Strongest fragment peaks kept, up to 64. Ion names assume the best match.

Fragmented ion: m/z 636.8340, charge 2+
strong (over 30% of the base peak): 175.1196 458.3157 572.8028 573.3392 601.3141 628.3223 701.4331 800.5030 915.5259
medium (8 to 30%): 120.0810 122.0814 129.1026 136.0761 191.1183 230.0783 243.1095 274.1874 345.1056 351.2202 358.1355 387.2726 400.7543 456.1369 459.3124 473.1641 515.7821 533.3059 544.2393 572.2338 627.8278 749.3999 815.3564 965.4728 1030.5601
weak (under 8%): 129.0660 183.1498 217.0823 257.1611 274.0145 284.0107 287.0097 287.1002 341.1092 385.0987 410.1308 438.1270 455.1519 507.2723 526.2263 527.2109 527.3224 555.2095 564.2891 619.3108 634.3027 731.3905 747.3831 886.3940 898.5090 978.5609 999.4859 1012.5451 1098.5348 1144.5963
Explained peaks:
175.1196 → y_1 +R
274.1874 → y_2 +V
387.2726 → y_3 +I
573.3392 → y_5 +DA
701.4331 → y_6 +K
351.2202 → y_6 2+
800.5030 → y_7 +V
400.7543 → y_7 2+
915.5259 → y_8 +D
1030.5601 → y_9 +D
515.7821 → y_9 2+
1144.5963 → y_10 +N
572.8028 → y_10 2+
601.3141 → y_11 2+ +G
129.0660 → b_2 +AG
243.1095 → b_3 +N
358.1355 → b_4 +D
473.1641 → b_5 +D
572.2338 → b_6 +V
815.3564 → b_8 +KD
886.3940 → b_9 +A
999.4859 → b_10 +I
257.1611 → y_2-NH3
898.5090 → y_8-NH3
1012.5451 → y_9-H2O
507.2723 → y_9-NH3 2+
564.2891 → y_10-NH3 2+
341.1092 → b_4-NH3
455.1519 → b_5-H2O
456.1369 → b_5-NH3
555.2095 → b_6-NH3
544.2393 → a_6
627.8278 → precursor-H2O 2+
628.3223 → precursor-NH3 2+
230.0783 → int. ND
287.1002 → int. GND
345.1056 → int. NDD
Assignment: AGNDDVKDAIVR
Confidence: very strong
Mods: none | Theoretical neutral mass: 1271.6470 Da | Explained intensity: 76% | Bond coverage: 11 of 11 | Source protein: Armadillo repeat-containing protein 6 (ARMC6, Q6NXE6) | Taxon: Homo sapiens | Neutral mass: 1271.653 Da

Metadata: The sample originates from Homo sapiens. Fragmentation method: HCD.